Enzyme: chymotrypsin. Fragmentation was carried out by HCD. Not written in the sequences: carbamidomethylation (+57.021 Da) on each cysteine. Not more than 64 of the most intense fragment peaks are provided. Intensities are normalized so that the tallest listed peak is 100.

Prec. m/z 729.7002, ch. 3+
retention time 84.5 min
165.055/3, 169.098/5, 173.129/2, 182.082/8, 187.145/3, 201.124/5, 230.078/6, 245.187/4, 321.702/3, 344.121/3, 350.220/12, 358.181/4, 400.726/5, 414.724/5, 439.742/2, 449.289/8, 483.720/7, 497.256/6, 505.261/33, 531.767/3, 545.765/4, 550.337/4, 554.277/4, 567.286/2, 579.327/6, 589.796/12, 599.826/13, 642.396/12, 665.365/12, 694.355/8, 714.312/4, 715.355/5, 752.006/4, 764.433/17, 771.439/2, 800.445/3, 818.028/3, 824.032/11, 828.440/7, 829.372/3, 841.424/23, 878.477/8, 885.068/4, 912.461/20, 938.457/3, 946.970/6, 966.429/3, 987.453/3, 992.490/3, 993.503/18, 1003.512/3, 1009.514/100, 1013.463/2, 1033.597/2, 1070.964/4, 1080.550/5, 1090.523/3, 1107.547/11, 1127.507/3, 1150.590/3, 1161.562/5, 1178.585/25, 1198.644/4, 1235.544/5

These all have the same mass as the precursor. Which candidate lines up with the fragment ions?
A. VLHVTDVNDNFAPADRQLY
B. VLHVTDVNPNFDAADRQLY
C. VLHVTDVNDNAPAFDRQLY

Candidate C, VLHVTDVNDNAPAFDRQLY.

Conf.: confident
Fragment matches: 169.098 -> int. AP, 173.129 -> int. VT-CO, 182.082 -> y1, 201.124 -> int. VT, 230.078 -> int. ND, 344.121 -> int. NDN, 350.220 -> b3, 439.742 -> b8²⁺, 449.289 -> b4, 497.256 -> b9²⁺, 505.261 -> y8²⁺, 545.765 -> b10-NH3²⁺, 550.337 -> b5, 554.277 -> b10²⁺, 579.327 -> y4, 589.796 -> b11²⁺, 665.365 -> b6, 694.355 -> y5, 715.355 -> int. PAFDRQ, 764.433 -> b7, 841.424 -> y6, 878.477 -> b8, 912.461 -> y7, 938.457 -> b17-NH3²⁺, 946.970 -> b17²⁺, 992.490 -> y8-NH3, 993.503 -> b9, 1003.512 -> b18²⁺, 1009.514 -> y8, 1080.550 -> y9, 1090.523 -> b10-NH3, 1107.547 -> b10, 1150.590 -> a11, 1161.562 -> b11-NH3, 1178.585 -> b11